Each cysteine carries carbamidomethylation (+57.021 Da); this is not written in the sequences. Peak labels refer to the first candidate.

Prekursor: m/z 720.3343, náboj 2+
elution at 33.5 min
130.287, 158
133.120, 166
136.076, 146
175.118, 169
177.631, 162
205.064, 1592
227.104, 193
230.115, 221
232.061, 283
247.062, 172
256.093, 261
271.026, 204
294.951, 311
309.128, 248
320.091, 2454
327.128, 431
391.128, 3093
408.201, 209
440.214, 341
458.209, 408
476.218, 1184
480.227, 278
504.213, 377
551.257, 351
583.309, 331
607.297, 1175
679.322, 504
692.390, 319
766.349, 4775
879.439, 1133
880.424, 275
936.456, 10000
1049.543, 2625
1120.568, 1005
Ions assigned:
y9 936.456
y7 766.349
b4 391.128
y10 1049.543
b3 320.091
b2 205.064
a5 476.218
y8 879.439
y11 1120.568
y6 679.322
b4-CH4SO 327.128
b5 504.213
y5 551.257
y8^2+ 440.214
y4 480.227
b3-CH4SO 256.093
y1 175.118
Peptide call: M[Oxidation]GDAIGISQASMSR (very strong)
Mods: oxidation on M1 | Error: -0.3 ppm | Species: Homo sapiens | Measured neutral mass: 1438.654 Da

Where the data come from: The sample was taken from Homo sapiens. Digestion enzyme: trypsin. Fragmentation = HCD.